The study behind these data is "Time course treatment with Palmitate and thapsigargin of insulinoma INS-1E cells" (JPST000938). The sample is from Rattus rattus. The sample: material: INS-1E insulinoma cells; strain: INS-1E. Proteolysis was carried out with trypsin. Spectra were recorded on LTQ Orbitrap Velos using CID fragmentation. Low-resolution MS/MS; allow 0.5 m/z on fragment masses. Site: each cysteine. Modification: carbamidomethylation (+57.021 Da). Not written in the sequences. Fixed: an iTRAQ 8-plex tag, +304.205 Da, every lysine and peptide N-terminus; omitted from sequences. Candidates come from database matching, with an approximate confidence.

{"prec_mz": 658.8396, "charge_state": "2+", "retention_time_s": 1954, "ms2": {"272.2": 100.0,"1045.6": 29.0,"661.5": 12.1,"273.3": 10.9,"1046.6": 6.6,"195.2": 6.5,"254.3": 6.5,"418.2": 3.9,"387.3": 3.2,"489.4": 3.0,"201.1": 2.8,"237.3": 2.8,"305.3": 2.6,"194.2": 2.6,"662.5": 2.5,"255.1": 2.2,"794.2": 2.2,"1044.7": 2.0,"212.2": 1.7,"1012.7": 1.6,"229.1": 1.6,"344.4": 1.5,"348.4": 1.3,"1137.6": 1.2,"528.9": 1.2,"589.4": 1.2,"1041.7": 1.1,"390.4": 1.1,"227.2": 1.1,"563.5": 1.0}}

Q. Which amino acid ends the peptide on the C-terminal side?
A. Arginine (R).

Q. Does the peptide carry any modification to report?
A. No, none.

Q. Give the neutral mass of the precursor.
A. 1315.665 Da, from (m/z − 1.00728) × 2.

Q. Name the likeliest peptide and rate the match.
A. LAGDPGDDPR (99%)

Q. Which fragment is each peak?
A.
y2-H2O	254.3
y2	272.2
y3	387.3
b2	489.4
b4	661.5
b4 isotope	662.5
b8	1045.6
b8 isotope	1046.6

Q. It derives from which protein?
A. Chronophin (Pdxp, Q8VD52, Rattus norvegicus), residues 129 to 138.

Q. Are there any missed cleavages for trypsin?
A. None present.

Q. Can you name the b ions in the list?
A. b2, b4 and b8.

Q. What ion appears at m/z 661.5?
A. m/z 661.5, ion b4, the first 4 residues (LAGD), charge 1+.